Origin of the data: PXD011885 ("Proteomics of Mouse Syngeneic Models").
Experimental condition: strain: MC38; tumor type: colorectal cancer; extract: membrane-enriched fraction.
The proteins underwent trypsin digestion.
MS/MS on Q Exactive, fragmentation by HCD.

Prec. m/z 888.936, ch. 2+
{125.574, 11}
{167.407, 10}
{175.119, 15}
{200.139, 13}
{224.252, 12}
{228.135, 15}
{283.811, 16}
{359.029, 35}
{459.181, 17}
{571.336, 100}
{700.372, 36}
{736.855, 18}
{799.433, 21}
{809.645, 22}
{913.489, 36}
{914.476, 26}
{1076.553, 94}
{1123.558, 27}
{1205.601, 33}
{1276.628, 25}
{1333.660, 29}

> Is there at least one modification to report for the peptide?
Modifications to report: none.

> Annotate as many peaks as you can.
y1 +R 175.119, y4 +PLW 571.336, y5 +E 700.372, y6 +V 799.433, y7 +N 913.489, y8 +Y 1076.553, y9 +E 1205.601, y10 +A 1276.628, y11 +G 1333.660, b2 +IN 228.135, a2 200.139

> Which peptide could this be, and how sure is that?
1. INTDGAEYNVEPLWR: very strong

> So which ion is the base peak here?
Peak at m/z 571.336, assigned y4: the last 4 residues (PLWR), charge 1+.

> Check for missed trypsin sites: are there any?
No missed sites.

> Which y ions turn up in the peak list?
y1, y4, y5, y6, y7, y8, y9, y10 and y11.